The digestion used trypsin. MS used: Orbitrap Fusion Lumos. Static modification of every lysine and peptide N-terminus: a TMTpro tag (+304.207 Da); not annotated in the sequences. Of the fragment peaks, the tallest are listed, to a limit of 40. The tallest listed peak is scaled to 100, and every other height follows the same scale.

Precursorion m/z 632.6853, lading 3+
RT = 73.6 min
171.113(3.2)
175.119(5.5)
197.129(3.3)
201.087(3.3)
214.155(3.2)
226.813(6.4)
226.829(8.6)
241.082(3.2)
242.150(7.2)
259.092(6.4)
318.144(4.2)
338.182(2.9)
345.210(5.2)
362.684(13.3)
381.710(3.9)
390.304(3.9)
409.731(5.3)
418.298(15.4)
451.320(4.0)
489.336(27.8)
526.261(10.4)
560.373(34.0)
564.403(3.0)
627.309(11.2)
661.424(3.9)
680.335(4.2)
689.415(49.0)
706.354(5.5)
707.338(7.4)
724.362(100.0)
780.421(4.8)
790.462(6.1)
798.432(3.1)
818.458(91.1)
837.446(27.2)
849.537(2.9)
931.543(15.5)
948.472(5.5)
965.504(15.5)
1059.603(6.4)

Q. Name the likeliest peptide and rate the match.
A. LAAEELQLPTSTYR (prob. 0.99)

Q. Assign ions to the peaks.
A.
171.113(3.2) unassigned
175.119(5.5) y1+
197.129(3.3) unassigned
201.087(3.3) int(AE)
214.155(3.2) int(LQ-CO)
226.813(6.4) unassigned
226.829(8.6) unassigned
241.082(3.2) int(EE-H2O)
242.150(7.2) int(LQ)
259.092(6.4) int(EE)
318.144(4.2) unassigned
338.182(2.9) y2+
345.210(5.2) unassigned
362.684(13.3) y6++
381.710(3.9) unassigned
390.304(3.9) a1+
409.731(5.3) unassigned
418.298(15.4) b1+
451.320(4.0) unassigned
489.336(27.8) b2+
526.261(10.4) y4+
560.373(34.0) b3+
564.403(3.0) unassigned
627.309(11.2) y5+
661.424(3.9) a4+
680.335(4.2) unassigned
689.415(49.0) b4+
706.354(5.5) y6-H2O+
707.338(7.4) y6-NH3+
724.362(100.0) y6+
780.421(4.8) unassigned
790.462(6.1) a5+
798.432(3.1) unassigned
818.458(91.1) b5+
837.446(27.2) y7+
849.537(2.9) unassigned
931.543(15.5) b6+
948.472(5.5) y8-NH3+
965.504(15.5) y8+
1059.603(6.4) b7+

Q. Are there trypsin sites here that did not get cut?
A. Zero.